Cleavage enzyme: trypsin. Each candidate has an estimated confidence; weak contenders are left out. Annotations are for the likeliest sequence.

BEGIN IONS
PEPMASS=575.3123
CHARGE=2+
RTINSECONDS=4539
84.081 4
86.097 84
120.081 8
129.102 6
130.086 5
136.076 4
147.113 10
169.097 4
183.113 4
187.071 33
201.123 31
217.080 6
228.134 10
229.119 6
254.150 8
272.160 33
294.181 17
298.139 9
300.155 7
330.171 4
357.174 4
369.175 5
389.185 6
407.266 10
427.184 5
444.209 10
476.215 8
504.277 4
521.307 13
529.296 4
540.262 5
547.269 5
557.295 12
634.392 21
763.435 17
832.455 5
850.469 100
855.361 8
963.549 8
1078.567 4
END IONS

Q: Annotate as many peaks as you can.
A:
y1: 147.113
y2: 294.181
y3: 407.266
y4: 521.307
y5: 634.392
y6: 763.435
y7: 850.469
y8: 963.549
b2: 187.071
b3: 300.155
y1-H2O: 129.102
y1-NH3: 130.086
y4-NH3: 504.277
y7-H2O: 832.455
b4-H2O: 369.175
a3: 272.160
internal LS-H2O: 183.113
internal LS: 201.123
internal SE: 217.080
internal LN: 228.134
internal N[+0.9840]L: 229.119
internal ELN: 357.174
internal SELN: 444.209
imm(K-NH3): 84.081
imm(L/I): 86.097
imm(F): 120.081

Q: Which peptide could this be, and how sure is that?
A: AN[+0.9840]LSELNLFK
P(correct): 98%